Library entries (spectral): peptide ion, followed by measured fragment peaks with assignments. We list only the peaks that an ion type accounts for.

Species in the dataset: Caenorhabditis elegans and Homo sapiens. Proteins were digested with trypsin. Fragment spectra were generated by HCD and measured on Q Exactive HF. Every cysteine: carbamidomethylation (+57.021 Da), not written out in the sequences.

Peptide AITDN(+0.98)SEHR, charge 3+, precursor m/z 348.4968
```text
[74.061,29%] (imm. T)
[84.045,14%] (imm. E-18)
[86.097,100%] (imm. L/I)
[88.040,6%] (imm. D)
[102.056,9%] (imm. E)
[110.072,33%] (imm. H)
[112.087,5%] (imm. R-17)
[157.134,78%] (a2)
[158.092,5%] (y1-17)
[175.119,37%] (y1)
[185.129,10%] (b2)
[264.629,6%] (y4^2)
[295.152,3%] (y2-17)
[312.178,25%] (y2)
[322.144,8%] (y5^2)
[370.651,4%] (y6-18^2)
[379.657,8%] (y6^2)
[441.220,7%] (y3)
[528.254,21%] (y4)
[643.281,24%] (y5)
[758.312,13%] (y6)
```
Certainty: 0.99

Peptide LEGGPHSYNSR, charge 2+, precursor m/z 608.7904
```text
[86.097,78%] (imm. L/I)
[87.056,16%] (imm. N)
[102.055,23%] (imm. E)
[110.072,59%] (imm. H)
[136.076,39%] (imm. Y)
[175.119,49%] (y1)
[212.103,32%] (internal-GGP)
[215.139,49%] (a2)
[235.118,19%] (internal-PH)
[243.134,15%] (b2)
[300.156,21%] (b3)
[341.145,14%] (internal-EGGP)
[382.176,26%] (y6^2)
[421.699,14%] (y7-18^2)
[430.705,42%] (y7^2)
[459.214,15%] (y8^2)
[487.726,100%] (y9^2)
[539.260,24%] (y4)
[543.242,38%] (y10-18^2)
[552.244,46%] (y10^2)
[599.785,21%] (parent-18^2)
[626.289,75%] (y5)
[763.348,26%] (y6)
[860.401,16%] (y7)
[974.439,48%] (y9)
```
Certainty: 0.99

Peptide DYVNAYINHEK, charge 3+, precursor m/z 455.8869
```text
[102.056,6%] (imm. E)
[110.072,17%] (imm. H)
[129.102,15%] (y1-18)
[130.087,13%] (y1-17)
[136.076,72%] (imm. Y)
[147.113,16%] (y1)
[158.093,18%] (internal-NA-28)
[186.088,11%] (internal-NA)
[186.124,3%] (internal-VN-28)
[207.112,7%] (y3^2)
[214.119,17%] (internal-VN)
[235.109,3%] (internal-AY)
[251.103,100%] (a2)
[258.145,6%] (y2-18)
[261.088,3%] (b2-18)
[267.110,6%] (internal-HE)
[276.157,4%] (y2)
[279.098,12%] (b2)
[285.155,6%] (internal-VNA)
[349.153,4%] (internal-NAY)
[365.194,3%] (internal-INH)
[381.154,5%] (internal-NHE)
[413.214,10%] (y3)
[437.724,3%] (y7^2)
[494.235,3%] (internal-INHE)
[510.229,5%] (y4-17)
[527.258,10%] (y4)
[623.316,5%] (y5-17)
[640.343,12%] (y5)
[803.403,12%] (y6)
[874.431,6%] (y7)
[988.490,3%] (y8)
```
Certainty: 0.99